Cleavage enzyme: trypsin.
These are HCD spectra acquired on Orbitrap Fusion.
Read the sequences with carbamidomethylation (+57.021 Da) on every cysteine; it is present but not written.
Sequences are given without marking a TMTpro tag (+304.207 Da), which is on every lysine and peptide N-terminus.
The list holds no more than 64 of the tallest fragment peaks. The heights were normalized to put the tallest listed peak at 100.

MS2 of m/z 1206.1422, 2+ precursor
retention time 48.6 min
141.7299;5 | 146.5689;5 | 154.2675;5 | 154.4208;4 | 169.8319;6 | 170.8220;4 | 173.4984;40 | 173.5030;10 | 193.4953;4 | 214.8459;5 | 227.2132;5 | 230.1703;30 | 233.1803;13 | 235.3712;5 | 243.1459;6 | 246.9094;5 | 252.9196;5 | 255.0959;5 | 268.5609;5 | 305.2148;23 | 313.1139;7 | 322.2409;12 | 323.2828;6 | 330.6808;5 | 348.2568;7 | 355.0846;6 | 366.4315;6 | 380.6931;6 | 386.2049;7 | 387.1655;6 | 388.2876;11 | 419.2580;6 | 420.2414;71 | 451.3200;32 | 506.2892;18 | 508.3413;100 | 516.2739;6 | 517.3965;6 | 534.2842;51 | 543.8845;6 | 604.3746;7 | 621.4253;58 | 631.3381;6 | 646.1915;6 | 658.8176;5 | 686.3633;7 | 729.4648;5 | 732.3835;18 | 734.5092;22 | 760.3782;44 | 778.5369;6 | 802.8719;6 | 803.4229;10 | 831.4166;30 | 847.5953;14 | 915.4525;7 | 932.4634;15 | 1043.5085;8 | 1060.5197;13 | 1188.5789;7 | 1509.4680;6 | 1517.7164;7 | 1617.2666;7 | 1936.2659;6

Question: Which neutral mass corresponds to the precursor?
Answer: 2410.270 Da. Working: subtract the proton mass 1.00728 from the m/z, then multiply by 2.

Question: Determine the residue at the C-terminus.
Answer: That is lysine (K).

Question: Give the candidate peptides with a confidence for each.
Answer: DNPEATQQM(+15.99)NDLIIGK [0.99]

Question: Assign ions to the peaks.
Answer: 305.2148 [intact tag] | 420.2414 [b1] | 451.3200 [y1] | 506.2892 [a2] | 508.3413 [y2] | 516.2739 [b2-H2O] | 534.2842 [b2] | 621.4253 [y3] | 631.3381 [b3] | 732.3835 [a4] | 734.5092 [y4] | 760.3782 [b4] | 803.4229 [a5] | 831.4166 [b5] | 847.5953 [y5] | 932.4634 [b6] | 1060.5197 [b7] | 1188.5789 [b8]

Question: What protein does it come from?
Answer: E3 ubiquitin-protein ligase UBR4 (Ubr4, Q2TL32), residues 3946 to 3961.